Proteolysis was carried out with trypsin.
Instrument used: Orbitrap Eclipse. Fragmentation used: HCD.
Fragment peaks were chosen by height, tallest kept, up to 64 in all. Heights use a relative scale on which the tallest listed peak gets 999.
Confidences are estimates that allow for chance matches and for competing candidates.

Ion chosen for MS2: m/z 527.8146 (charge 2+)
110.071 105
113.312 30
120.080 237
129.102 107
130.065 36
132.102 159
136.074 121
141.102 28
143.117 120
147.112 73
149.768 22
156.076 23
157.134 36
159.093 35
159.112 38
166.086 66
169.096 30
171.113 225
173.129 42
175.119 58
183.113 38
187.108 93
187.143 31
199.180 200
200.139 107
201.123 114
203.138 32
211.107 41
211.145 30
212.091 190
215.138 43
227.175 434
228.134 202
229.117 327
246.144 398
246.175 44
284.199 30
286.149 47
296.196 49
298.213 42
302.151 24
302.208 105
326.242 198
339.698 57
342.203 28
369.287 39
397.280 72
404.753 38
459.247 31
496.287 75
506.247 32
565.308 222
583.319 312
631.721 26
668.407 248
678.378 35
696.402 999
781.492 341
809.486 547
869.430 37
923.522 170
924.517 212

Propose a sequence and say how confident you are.
REPLSLINL
Est. probability: 99%
Next best: nothing close

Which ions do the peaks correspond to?
132.102 is y1, 173.129 is internal LS-CO, 183.113 is internal LS-H2O, 199.180 is internal LI-CO, 201.123 is internal LS, 211.145 is internal PL, 227.175 is internal LI, 228.134 is y2-H2O, 229.117 is y2-NH3, 246.144 is y2, 286.149 is b2, 339.698 is b6-H2O^2, 342.203 is y3-NH3, 496.287 is b4, 565.308 is b5-H2O, 583.319 is b5, 668.407 is a6, 696.402 is b6, 781.492 is a7, 809.486 is b7, 923.522 is b8

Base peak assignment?
Ion: b6. m/z: 696.402. Corresponds to the first 6 residues (REPLSL), charge 1+.

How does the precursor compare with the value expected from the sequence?
The calculated m/z is 527.8164, so the error is -3.4 ppm.